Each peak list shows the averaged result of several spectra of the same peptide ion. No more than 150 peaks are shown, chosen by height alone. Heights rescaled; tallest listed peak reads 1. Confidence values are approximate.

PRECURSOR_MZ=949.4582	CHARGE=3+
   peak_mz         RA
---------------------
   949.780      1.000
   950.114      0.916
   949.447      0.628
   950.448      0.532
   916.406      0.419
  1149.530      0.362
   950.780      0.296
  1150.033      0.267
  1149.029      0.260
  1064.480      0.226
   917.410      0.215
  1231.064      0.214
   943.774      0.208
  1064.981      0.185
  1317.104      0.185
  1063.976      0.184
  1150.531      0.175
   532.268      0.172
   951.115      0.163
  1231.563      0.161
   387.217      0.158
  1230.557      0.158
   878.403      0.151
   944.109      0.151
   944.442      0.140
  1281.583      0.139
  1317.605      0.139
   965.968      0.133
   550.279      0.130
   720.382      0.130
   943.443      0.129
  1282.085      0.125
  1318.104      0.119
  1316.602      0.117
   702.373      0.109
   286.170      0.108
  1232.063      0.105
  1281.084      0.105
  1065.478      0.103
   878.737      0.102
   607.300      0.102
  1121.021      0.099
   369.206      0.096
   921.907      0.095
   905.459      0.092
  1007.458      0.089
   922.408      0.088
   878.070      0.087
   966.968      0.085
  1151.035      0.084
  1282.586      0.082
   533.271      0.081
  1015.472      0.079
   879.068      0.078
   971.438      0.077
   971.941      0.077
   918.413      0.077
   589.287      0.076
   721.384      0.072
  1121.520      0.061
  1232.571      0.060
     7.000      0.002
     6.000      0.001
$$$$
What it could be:
  TLATYGINAVC(cam)THLGC(cam)VVPWN(deam)GAENK	medium, 70%
  TLATYGINAVC(cam)THLGC(cam)VVPWNGAEN(deam)K	very low, 15%
Assigned peaks, taking the likeliest candidate:
m/z 949.78: precursor(3+) M+1
m/z 950.11: precursor(3+) M+2
m/z 949.45: precursor(3+)
m/z 950.45: precursor(3+) M+3
m/z 916.41: y8
m/z 1149.53: y21(2+) M+1
m/z 1150.03: y21(2+) M+2
m/z 1149.03: y21(2+)
m/z 1064.48: y19(2+) M+1
m/z 917.41: y8 M+1
m/z 1231.06: y22(2+) M+1
m/z 943.77: precursor-H2O(3+) M+1
m/z 1064.98: y19(2+) M+2
m/z 1317.10: y24(2+) M+1
m/z 1063.98: y19(2+)
m/z 1150.53: y21(2+) M+3
m/z 532.27: b5-H2O
m/z 1231.56: y22(2+) M+2
m/z 387.22: b4
m/z 1230.56: y22(2+)
m/z 878.40: y24(3+) M+1
m/z 944.11: precursor-H2O(3+) M+2
m/z 944.44: precursor-H2O(3+) M+3
m/z 1281.58: y23(2+) M+1
m/z 1317.61: y24(2+) M+2
m/z 965.97: b18(2+)
m/z 550.28: b5
m/z 720.38: b7
m/z 943.44: precursor-H2O(3+)
m/z 1282.09: y23(2+) M+2
m/z 1318.10: y24(2+) M+3
m/z 1316.60: y24(2+)
m/z 702.37: b7-H2O
m/z 286.17: b3
m/z 1232.06: y22(2+) M+3
m/z 1281.08: y23(2+)
m/z 1065.48: y19(2+) M+3
m/z 878.74: y24(3+) M+2
m/z 607.30: b6
m/z 369.21: b4-H2O
m/z 921.91: y16(2+)
m/z 905.46: b9
m/z 922.41: y16(2+) M+1
m/z 878.07: y24(3+)
m/z 1282.59: y23(2+) M+3
m/z 533.27: b5-H2O M+1
m/z 1015.47: y9
m/z 879.07: y24(3+) M+3
m/z 971.44: y17(2+)
m/z 971.94: y17(2+) M+1
m/z 918.41: y8 M+2
m/z 589.29: b6-H2O
m/z 721.38: b7 M+1

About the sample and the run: Origin (species): Zea mays. The technique used to fragment the peptides was CID.